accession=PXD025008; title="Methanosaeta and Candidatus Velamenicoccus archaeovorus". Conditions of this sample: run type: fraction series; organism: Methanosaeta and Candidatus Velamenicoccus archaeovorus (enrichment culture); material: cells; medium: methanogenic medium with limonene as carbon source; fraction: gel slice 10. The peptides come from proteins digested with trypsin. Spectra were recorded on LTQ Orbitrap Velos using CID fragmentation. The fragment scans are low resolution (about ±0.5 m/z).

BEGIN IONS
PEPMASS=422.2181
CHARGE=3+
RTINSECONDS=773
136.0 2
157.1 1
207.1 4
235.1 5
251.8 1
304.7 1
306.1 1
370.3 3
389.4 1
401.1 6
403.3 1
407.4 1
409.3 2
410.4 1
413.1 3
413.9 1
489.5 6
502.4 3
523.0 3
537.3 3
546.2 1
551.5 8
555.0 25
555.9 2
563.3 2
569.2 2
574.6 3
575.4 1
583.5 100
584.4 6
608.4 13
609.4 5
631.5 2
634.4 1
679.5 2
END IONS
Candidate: VGMM[+15.9949]QAEVQKK
Confidence: 80%
Competing matches: VGM[+15.9949]MQAEVQKK (confidence 15%)
Precursor neutral mass: 1263.632 Da
Interpreted peaks (top candidate): 235.1 is y6^3; 489.5 is y8^2; 502.4 is y4; 555.0 is y9^2; 583.5 is y10^2